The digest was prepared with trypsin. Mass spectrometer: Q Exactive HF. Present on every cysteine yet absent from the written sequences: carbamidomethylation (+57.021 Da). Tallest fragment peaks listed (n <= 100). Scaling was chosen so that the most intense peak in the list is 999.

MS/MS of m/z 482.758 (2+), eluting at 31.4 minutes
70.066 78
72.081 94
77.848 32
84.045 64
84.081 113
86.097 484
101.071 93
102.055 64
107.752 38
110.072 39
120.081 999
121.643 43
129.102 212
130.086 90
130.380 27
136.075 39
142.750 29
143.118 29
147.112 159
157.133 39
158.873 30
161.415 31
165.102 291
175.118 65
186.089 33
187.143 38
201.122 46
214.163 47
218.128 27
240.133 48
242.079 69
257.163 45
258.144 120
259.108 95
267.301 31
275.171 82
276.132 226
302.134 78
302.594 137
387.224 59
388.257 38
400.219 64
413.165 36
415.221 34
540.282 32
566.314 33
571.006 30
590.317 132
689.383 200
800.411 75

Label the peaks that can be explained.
{"147.112": "y1", "275.171": "y2", "388.257": "y3", "590.317": "y5", "689.383": "y6", "276.132": "b2", "129.102": "y1-H2O", "130.086": "y1-NH3", "257.163": "y2-H2O", "258.144": "y2-NH3", "800.411": "y7-NH3", "400.219": "y7-H2O^2", "259.108": "b2-NH3", "302.134": "internal-VSD", "415.221": "internal-VSDI", "72.081": "immonium V", "84.045": "immonium Q-NH3", "84.081": "immonium K-NH3", "86.097": "immonium L/I", "101.071": "immonium Q", "120.081": "immonium F"}

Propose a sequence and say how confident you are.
{"FQVSDIQK": "98%"}

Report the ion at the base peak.
m/z 120.081 is labelled immonium F, which refers to the immonium ion of phenylalanine.

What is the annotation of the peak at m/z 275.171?
Ion y2 is the peak at m/z 275.171: the last 2 residues (QK), charge 1+.

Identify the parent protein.
NAD-dependent epimerase/dehydratase domain-containing protein (ASPBRDRAFT_666527, A0A1L9U3A9), residues 95 to 102.

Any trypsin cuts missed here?
The peptide contains none.